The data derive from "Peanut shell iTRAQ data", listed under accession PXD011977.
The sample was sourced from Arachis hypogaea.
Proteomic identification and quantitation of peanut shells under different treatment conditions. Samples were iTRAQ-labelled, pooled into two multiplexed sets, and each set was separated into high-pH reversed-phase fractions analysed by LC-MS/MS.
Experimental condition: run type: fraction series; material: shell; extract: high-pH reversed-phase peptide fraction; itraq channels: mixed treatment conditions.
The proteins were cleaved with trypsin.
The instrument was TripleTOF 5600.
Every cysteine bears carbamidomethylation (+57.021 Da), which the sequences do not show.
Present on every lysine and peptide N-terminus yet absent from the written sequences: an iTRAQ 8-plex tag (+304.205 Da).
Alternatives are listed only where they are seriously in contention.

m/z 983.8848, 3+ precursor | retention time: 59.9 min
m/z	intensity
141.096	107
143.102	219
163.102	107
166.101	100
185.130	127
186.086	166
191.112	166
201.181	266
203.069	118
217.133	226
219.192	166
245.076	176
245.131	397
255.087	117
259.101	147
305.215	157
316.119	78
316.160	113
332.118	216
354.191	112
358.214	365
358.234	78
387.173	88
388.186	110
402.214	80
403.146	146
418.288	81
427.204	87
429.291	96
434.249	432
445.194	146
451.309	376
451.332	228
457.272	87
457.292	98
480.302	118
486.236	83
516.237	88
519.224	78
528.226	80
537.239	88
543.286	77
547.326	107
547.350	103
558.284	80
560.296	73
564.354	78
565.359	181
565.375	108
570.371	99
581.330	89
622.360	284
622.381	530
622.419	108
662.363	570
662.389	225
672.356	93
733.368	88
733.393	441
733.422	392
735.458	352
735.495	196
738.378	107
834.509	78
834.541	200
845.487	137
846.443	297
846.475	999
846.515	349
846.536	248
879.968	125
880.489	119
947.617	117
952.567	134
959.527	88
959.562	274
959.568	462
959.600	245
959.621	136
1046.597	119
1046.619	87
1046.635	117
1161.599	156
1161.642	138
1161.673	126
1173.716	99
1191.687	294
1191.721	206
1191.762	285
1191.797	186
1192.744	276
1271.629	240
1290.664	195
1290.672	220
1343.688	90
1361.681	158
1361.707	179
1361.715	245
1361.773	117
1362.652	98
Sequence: ELDALLSDEALANVPFLVLGNK
Assignment confidence: 99%
Could also be: none
Theoretical neutral mass: 2948.6684 Da
Precursor mass error: -12.1 ppm
Observed mass: 2948.633 Da
Peak annotations: y(1) 451.309, y(2) 565.359, y(3) 622.381, y(4) 735.458, y(5) 834.541, y(6) 947.617, y(8) 1191.721, y(15)^2 952.567, b(1) 434.249, b(2) 547.350, b(3) 662.363, b(4) 733.393, b(5) 846.475, b(6) 959.568, b(7) 1046.597, b(8) 1161.642, b(9) 1290.672, b(10) 1361.707, b(10)-H2O 1343.688, int PFL 358.214, int SDEA 403.146, int LSDE 445.194, int PFLVL 570.371, cleaved tag 305.215, y(8) M+1 1192.744